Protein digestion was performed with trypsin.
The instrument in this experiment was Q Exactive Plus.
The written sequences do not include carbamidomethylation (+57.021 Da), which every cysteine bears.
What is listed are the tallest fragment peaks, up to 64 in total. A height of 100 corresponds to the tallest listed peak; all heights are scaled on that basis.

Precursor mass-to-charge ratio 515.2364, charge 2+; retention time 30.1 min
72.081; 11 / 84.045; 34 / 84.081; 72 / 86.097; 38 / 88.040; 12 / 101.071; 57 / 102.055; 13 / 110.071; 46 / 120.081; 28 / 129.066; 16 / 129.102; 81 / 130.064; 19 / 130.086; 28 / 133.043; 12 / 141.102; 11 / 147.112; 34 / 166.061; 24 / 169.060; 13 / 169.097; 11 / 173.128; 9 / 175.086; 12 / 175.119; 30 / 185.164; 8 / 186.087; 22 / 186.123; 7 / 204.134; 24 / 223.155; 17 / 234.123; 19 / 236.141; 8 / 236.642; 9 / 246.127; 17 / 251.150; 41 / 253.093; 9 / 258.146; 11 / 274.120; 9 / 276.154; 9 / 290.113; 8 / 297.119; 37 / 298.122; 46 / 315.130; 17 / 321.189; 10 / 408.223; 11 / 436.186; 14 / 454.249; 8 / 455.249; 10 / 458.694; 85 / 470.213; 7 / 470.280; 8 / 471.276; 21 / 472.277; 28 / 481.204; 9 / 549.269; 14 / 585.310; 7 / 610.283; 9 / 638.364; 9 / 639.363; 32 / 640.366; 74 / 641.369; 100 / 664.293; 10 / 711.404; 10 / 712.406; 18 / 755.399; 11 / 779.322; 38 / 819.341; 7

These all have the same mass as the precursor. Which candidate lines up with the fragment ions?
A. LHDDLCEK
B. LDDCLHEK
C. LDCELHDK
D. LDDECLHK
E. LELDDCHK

Select A (LHDDLCEK).

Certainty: secure
Fragment annotation: imm(E-H2O) (84.045), imm(K-NH3) (84.081), imm(L/I) (86.097), imm(D) (88.040), imm(E) (102.055), imm(H) (110.071), y1-H2O (129.102), y1-NH3 (130.086), imm(C(cam)) (133.043), y1 (147.112), a2 (223.155), b2 (251.150), y2-H2O (258.146), y2 (276.154), y3 (436.186), y7++ (458.694), b4 (481.204), y4 (549.269), y5 (664.293), y6 (779.322)